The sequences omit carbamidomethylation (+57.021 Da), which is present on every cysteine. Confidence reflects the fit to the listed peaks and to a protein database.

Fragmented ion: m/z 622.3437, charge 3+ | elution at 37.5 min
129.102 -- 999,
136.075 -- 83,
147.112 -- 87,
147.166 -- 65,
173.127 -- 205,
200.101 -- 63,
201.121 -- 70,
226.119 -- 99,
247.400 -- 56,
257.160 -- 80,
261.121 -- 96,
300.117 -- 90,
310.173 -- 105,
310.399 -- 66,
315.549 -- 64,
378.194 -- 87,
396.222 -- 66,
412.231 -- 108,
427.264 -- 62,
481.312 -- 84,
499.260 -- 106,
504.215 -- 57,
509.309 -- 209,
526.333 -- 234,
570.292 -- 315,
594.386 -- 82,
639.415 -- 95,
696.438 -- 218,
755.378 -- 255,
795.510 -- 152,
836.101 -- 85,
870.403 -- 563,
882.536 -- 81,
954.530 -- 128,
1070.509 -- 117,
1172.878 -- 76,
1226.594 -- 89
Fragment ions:
| m/z | ion |
|---|---|
| 147.112 | y1 +K |
| 412.231 | y3 +HQ |
| 499.260 | y4 +S |
| 570.292 | y5 +A |
| 755.378 | y7 +GQ |
| 378.194 | y7++ |
| 870.403 | y8 +D |
| 1070.509 | y10 +SL |
| 1226.594 | y12 +GV |
| 257.160 | b3 +KAG |
| 427.264 | b5 +AV |
| 526.333 | b6 +V |
| 639.415 | b7 +L |
| 696.438 | b8 +G |
| 795.510 | b9 +V |
| 882.536 | b10 +S |
| 129.102 | y1-H2O |
| 509.309 | b6-NH3 |
| 173.127 | SL-CO internal |
| 200.101 | QA internal |
| 201.121 | SL internal |
Putative peptide: KAGAVVLGVSLDGQASHQK
Confidence: 99%
Error: -4.0 ppm
Share of listed intensity explained: 76%
Bond coverage: 13 of 18
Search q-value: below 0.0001

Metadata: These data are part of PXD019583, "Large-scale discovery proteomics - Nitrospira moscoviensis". This one is from Nitrospira moscoviensis. Recorded for this sample: run type: fraction series; strain: M-1; genome: NZ_CP011801.1; material: cells; medium: NOB mineral salts medium with nitrite; setting: membrane bioreactor, steady state; extract: soluble protein fraction, high pH reversed-phase fractionated; fraction: high pH fraction 6. The protein sample was treated with trypsin for digestion. Source instrument: Q Exactive.